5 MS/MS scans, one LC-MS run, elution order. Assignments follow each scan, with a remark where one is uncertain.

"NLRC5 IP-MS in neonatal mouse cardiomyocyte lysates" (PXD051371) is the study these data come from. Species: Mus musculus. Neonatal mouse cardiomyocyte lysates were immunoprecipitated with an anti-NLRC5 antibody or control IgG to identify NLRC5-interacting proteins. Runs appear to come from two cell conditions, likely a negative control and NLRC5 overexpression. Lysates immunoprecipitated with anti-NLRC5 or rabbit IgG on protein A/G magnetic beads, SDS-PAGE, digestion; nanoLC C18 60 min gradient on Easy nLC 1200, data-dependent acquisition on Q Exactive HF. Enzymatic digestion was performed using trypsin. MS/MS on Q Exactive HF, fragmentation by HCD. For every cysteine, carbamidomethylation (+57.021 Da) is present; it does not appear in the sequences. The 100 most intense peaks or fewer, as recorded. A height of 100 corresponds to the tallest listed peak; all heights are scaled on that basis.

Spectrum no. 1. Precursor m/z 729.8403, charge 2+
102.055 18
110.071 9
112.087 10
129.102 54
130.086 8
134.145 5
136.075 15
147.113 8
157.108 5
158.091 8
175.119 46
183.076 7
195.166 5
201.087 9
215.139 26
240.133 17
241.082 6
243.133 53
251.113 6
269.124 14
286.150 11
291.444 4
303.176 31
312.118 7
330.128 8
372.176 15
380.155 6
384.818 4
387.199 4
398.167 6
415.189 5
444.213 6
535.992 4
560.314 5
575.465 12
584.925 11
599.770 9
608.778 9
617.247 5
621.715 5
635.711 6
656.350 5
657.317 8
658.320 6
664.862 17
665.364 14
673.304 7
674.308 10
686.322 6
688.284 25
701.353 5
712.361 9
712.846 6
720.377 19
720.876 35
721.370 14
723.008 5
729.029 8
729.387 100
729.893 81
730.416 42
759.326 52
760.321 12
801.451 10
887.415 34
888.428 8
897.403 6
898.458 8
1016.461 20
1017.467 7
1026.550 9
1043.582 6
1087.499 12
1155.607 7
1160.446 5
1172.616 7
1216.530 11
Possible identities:
  LEEAEKAADESE[Dehydrated]R (0.35)
  LEEAEKAAD[Dehydrated]ESER (0.35)
  LEEAEKAADES[Dehydrated]ER (0.15)
  LEEAEKAADE[Dehydrated]SER (0.05)
Peak identities under the best match: b2 (243.133), y7 (759.326), y1 (175.119), y8 (887.415), a2 (215.139), y6 (688.284), y9 (1016.461), immonium E (102.055), b3 (372.176), y2-NH3 (269.124), y10 (1087.499), y2 (286.150), y11 (1216.530), immonium R-NH3 (112.087), y11-H2O++ (599.770), y11++ (608.778), int EA (201.087), int EEA (330.128), y1-NH3 (158.091), int EA-H2O (183.076), int EEA-H2O (312.118), y9 isotope (1017.467), y8++ (444.213), y5 (617.247), y1-H2O (157.108)

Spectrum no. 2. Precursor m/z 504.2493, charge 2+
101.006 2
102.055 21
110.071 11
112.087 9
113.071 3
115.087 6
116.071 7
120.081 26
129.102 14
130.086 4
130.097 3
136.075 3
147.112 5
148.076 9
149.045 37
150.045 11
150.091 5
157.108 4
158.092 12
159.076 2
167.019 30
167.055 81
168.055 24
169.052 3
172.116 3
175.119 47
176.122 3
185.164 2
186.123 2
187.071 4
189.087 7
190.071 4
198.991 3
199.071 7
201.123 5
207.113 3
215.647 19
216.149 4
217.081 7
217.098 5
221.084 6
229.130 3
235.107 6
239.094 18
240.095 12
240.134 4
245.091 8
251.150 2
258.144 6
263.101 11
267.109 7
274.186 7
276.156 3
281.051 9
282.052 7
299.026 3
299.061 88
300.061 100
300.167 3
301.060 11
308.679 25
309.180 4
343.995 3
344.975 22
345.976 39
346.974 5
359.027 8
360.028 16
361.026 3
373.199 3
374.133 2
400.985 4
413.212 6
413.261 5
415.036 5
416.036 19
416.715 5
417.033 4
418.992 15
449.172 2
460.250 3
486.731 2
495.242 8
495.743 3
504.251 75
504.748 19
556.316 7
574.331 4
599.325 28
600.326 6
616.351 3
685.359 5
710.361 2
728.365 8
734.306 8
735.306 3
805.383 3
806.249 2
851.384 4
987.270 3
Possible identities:
  [Formyl]-FSEGERVR (0.85)
Precursor error: +0.8 ppm; Backbone bonds with an ion: 5 of 7
Peak identities: y1 (175.119), y5-NH3 (599.325), immonium F (120.081), y5++ (308.679), immonium E (102.055), y1-NH3 (158.092), b2 (263.101), immonium R-NH3 (112.087), a1 (148.076), y6-NH3 (728.365), b2-H2O (245.091), b6 (734.306), prec-H2O++ (495.242), y2 (274.186), a2 (235.107), y5-NH3 isotope (600.326), y7++ (416.715), y3-NH3 (413.261), y5++ isotope (309.180), y1-H2O (157.108), prec-H2O++ isotope (495.743), y1 isotope (176.122), y5 (616.351), y6++ (373.199), b6 isotope (735.306), y5-NH3++ (300.167), b3-H2O (374.133)

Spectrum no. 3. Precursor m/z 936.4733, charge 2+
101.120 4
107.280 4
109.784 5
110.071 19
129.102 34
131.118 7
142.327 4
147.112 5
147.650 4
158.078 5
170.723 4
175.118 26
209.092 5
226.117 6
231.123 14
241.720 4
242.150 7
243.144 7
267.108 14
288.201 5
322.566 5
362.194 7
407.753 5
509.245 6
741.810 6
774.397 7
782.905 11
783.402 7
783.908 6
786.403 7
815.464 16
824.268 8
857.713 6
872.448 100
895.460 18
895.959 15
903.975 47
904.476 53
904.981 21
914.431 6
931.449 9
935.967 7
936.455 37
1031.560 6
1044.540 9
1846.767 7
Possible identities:
  NKHEAM[Oxidation]ITDLEERLR as its M+1 isotope (0.85)
Backbone bonds with an ion: 6 of 14
Peak identities: prec-CH4SO++ isotope (904.476), prec-CH4SO++ (903.975), y1 (175.118), prec-CH4SO++ 2nd isotope (904.981), immonium H (110.071), y6 (815.464), prec++ (935.967), b3-H2O (362.194), b2 (243.144), b4 (509.245), b2-NH3 (226.117), y8 (1031.560), y2 (288.201)

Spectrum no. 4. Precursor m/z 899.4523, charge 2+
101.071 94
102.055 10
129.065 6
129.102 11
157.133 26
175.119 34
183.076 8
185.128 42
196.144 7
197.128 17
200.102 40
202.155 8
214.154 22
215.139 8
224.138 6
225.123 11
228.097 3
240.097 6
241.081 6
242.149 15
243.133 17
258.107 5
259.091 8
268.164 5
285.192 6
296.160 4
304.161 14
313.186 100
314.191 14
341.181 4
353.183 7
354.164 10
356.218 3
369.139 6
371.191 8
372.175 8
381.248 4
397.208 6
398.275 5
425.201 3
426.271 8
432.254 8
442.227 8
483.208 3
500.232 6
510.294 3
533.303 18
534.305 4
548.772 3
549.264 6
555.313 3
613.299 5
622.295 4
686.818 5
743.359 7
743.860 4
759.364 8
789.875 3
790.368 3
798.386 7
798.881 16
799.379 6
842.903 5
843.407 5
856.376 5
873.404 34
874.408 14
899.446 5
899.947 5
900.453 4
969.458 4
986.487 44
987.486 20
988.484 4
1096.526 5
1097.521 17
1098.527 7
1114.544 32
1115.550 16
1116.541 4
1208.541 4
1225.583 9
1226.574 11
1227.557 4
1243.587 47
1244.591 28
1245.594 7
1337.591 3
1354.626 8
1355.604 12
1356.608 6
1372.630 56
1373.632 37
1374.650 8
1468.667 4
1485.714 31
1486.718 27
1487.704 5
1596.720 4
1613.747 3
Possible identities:
  IAQLEEQLD[Dehydrated]NETKER (0.90)
Precursor error: -0.2 ppm; Backbone bonds with an ion: 12 of 14
Peak identities: b3 (313.186), immonium Q (101.071), y11 (1372.630), y10 (1243.587), y8 (986.487), b2 (185.128), int AQ (200.102), y11 isotope (1373.632), y7 (873.404), y1 (175.119), y9 (1114.544), y12 (1485.714), y10 isotope (1244.591), y12 isotope (1486.718), a2 (157.133), int QL-CO (214.154), y8 isotope (987.486), y4 (533.303), int LE (243.133), y9-NH3 (1097.521), y13-NH3++ (798.881), y9 isotope (1115.550), int QL (242.149), b3 isotope (314.191), y7 isotope (874.408), y2 (304.161), y11-NH3 (1355.604), int LE-H2O (225.123), int LEE-H2O (354.164), immonium E (102.055), y10-H2O (1225.583), y11-H2O (1354.626), y6-NH3 (759.364), int EE (259.091), int AQLE (442.227), int QLE (371.191), int LE-CO (215.139), b4 (426.271), int LEE (372.175), y3 (432.254), y10 2nd isotope (1245.594), y12++ (743.359), y13-H2O++ (798.386), y9-NH3 isotope (1098.527), int QLE-H2O (353.183), y11-NH3 isotope (1356.608), int EE-H2O (241.081), y13-NH3++ isotope (799.379), int QLEE (500.232), int EQ-H2O (240.097), a3 (285.192), y9-NH3++ (549.264), prec++ (899.446), y7-NH3 (856.376), a4 (398.275), y14++ isotope (843.407), prec++ isotope (899.947), y14++ (842.903), y9-H2O (1096.526), y11++ (686.818), int EQ (258.107), y4 isotope (534.305), y10++ (622.295), y8-NH3 (969.458), b3-NH3 (296.160), prec++ 2nd isotope (900.453), y12++ isotope (743.860), y8 2nd isotope (988.484), b5 (555.313), y9-H2O++ (548.772)

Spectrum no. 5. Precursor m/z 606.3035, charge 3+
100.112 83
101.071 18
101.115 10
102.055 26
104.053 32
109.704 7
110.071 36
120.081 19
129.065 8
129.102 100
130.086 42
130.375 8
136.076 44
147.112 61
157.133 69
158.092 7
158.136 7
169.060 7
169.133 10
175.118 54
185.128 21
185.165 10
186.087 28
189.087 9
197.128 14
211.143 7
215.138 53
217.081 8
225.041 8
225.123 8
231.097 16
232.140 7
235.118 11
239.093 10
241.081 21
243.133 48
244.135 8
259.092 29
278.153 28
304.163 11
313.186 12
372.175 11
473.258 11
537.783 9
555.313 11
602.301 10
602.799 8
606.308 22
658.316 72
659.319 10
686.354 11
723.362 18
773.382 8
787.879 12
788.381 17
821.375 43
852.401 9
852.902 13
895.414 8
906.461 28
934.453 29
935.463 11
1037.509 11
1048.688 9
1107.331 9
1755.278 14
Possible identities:
  IEELEEELEAERTAR (0.85)
Precursor error: +2.0 ppm; Backbone bonds with an ion: 7 of 14
Peak identities: y1 (175.118), a2 (215.138), b2 (243.133), immonium E (102.055), y12++ (723.362), y13++ isotope (788.381), y14++ isotope (852.902), y13++ (787.879), b3 (372.175), y8++ (473.258), y6-NH3 (686.354), y10++ (602.301), y14++ (852.401), y9++ (537.783), y10++ isotope (602.799), b2 isotope (244.135), b2-H2O (225.123), y1-NH3 (158.092)